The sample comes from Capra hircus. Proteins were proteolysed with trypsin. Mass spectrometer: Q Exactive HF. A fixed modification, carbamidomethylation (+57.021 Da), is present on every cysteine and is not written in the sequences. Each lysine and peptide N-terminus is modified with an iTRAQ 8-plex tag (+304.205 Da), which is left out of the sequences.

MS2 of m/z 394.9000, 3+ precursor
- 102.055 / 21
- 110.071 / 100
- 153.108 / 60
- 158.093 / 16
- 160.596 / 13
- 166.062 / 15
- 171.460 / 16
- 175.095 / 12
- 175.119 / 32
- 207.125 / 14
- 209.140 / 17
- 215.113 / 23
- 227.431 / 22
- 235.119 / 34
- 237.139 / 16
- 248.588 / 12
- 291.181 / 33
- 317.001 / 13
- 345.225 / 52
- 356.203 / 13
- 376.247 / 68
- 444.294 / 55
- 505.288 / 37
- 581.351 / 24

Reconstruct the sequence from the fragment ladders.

Given a precursor m/z of 394.9000 and a charge of 3+, the neutral mass equals 1181.678 Da.

y ladder (C-terminus first), start = water + proton (19.018):
y1 175.119: +156.101 = R
y3 345.225: +170.106 = a gap that may be A + V, or G + L/I (this step gives no order)
y4 444.294: +99.069 = V
y5 581.351: +137.057 = H
End of the y ladder to MH+: 601.33 = an unresolved gap

Stepping through the b ions from the N-terminus, beginning from a proton (1.007):
b1 376.247: +375.240 = A with the terminal +304.21
b2 505.288: +129.041 = E

From b 505.288, y 581.351 and the neutral mass: 97.05 = P

So far the sequence reads AEPHV[170.106 Da]R, with masses in place of the unread parts.

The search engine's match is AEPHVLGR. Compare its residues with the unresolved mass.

Gap 170.106 -> LG (170.106)
Its calculated mass is 1181.682 Da, and the precursor gives 1181.678.

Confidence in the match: 99%
Peaks accounted for:
102.055 Imm-E
110.071 Imm-H
158.093 y1-NH3
175.119 y1
207.125 internal PH-CO
215.113 y2-NH3
235.119 internal PH
291.181 y5 2+
345.225 y3
376.247 b1
444.294 y4
505.288 b2
581.351 y5